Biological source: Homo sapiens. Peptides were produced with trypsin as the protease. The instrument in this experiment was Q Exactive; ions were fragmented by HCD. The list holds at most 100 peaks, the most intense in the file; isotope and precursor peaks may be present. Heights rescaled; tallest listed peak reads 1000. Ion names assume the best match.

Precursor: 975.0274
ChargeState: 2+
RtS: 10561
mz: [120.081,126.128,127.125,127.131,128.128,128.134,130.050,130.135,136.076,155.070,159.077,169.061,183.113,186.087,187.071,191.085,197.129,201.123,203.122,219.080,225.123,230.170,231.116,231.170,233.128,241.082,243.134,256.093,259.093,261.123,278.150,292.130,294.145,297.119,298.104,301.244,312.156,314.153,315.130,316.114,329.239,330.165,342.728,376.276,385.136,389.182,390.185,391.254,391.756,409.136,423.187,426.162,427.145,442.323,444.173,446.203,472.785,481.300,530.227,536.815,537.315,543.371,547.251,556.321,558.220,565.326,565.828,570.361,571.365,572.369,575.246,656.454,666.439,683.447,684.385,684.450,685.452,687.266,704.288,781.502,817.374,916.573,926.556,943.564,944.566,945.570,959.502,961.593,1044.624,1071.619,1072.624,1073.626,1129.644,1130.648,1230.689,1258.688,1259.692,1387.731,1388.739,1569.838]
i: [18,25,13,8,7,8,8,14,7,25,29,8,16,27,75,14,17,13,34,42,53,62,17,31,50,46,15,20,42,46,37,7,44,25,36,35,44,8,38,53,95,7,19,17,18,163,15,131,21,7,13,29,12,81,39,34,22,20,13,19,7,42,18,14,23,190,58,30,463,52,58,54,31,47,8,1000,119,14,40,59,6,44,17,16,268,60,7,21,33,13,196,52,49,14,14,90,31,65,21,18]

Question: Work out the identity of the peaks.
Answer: 126.128 is reporter, 127.125 is reporter, 127.131 is reporter, 128.128 is reporter, 128.134 is reporter, 130.135 is reporter, 136.076 is Imm-Y, 159.077 is int(GE-28), 169.061 is int(GE-18), 183.113 is int(LS-18), 186.087 is int(QG), 187.071 is int(GE), 191.085 is int(SM-28), 201.123 is int(LS), 203.122 is int(MV-28), 219.080 is int(SM), 225.123 is int(LE-18), 230.170 is whole tag, 231.116 is int(MV), 231.170 is y2, 233.128 is int(PY-28), 241.082 is int(EE-18), 243.134 is int(LE), 259.093 is int(EE), 261.123 is int(PY), 292.130 is int(YQ), 297.119 is int(QGE-18), 298.104 is int(GEE-18), 301.244 is a1, 312.156 is int(ELS-18), 315.130 is int(QGE), 316.114 is int(GEE), 329.239 is b1, 330.165 is int(ELS), 389.182 is int(PYQ), 390.185 is int(PYQ) 13C, 442.323 is b2, 444.173 is int(QGEE), 446.203 is int(PYQG), 543.371 is a3, 571.365 is b3, 572.369 is b3 13C, 575.246 is int(PYQGE), 656.454 is a4, 666.439 is b4-18, 684.450 is b4, 685.452 is b4 13C, 704.288 is int(PYQGEE), 781.502 is b5, 916.573 is a6, 926.556 is b6-18, 944.566 is b6, 945.570 is b6 13C, 1044.624 is a7, 1072.624 is b7, 1073.626 is b7 13C, 1129.644 is b8, 1130.648 is b8 13C, 1230.689 is a9, 1258.688 is b9, 1259.692 is b9 13C, 1387.731 is b10, 1388.739 is b10 13C, 1569.838 is b12-18

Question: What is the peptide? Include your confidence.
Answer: (tmt)-VLELPYQGEELSMVI
Probability: 99%